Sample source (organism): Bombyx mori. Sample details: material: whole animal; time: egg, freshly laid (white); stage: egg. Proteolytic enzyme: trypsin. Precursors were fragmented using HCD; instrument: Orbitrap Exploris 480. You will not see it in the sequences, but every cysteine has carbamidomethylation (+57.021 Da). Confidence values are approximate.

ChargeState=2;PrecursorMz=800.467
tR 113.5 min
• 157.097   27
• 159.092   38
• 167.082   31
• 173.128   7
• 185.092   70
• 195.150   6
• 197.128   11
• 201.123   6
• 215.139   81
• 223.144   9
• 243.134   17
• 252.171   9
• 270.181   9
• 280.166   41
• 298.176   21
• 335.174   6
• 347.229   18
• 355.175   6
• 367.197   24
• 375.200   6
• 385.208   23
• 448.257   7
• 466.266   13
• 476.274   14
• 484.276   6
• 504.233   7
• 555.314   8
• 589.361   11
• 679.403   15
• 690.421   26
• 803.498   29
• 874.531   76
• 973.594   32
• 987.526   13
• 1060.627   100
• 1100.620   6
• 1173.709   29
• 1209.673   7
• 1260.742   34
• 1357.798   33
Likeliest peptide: EIPSISVALTLESLK
Estimated probability: 0.99
Alternatives: nothing close
PTMs: none; Formula: C72H126N16O24; Share of listed intensity explained: 78%; Protein's organism: Bombyx mori; Neutral mass: 1598.919 Da; Order not fixed by the main ion series: E1-I2, L9-T10, S13-K15
Peaks accounted for:
- y3 +SLK, 347.229
- y4 +E, 476.274
- y5 +L, 589.361
- y7 +LT, 803.498
- y8 +A, 874.531
- y9 +V, 973.594
- y10 +S, 1060.627
- y11 +I, 1173.709
- y12 +S, 1260.742
- y13 +P, 1357.798
- y13^2+, 679.403
- b2 +EI, 243.134
- a2, 215.139
- internal-PS-CO, 157.097
- internal-PS-H2O, 167.082
- internal-SI-CO, 173.128
- internal-PS, 185.092
- internal-SI, 201.123
- internal-IPS-H2O, 280.166
- internal-IPS, 298.176
- internal-PSIS, 385.208
- internal-PSISV, 484.276
- internal-PSISVA, 555.314